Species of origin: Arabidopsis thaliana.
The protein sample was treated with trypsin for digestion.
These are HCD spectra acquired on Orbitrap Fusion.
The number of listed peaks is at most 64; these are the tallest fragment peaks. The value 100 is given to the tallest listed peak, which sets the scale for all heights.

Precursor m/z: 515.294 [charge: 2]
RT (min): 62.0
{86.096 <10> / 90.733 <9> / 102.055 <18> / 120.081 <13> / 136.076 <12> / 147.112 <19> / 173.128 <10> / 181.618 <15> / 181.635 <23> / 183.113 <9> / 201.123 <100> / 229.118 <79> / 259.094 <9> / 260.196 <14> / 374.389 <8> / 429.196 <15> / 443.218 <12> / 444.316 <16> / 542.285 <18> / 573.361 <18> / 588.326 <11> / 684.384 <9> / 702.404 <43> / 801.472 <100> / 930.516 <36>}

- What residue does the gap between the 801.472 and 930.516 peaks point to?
  Taking the difference yields 129.044, in agreement with glutamate (E), residue mass 129.043.

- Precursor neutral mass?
  In daltons, 1028.573, from (m/z − 1.00728) × 2.

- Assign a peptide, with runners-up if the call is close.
  VEVEEALLK (confident)

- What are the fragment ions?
  imm(L/I) 86.096; imm(E) 102.055; y1 147.112; a2 201.123; b2 229.118; internal-EE 259.094; y2 260.196; internal-VEEA 429.196; y4 444.316; y5 573.361; y6 702.404; y7 801.472; y8 930.516

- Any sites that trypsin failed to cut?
  Missed sites: 0.

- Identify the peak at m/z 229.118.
  m/z 229.118 is labelled b2, which refers to the first 2 residues (VE), charge 1+.

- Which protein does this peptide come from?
  (thale cress) hypothetical protein (AT9943_LOCUS391, A0A7G2DRC6), residues 460 to 468; number of other genes with the same peptide: 6.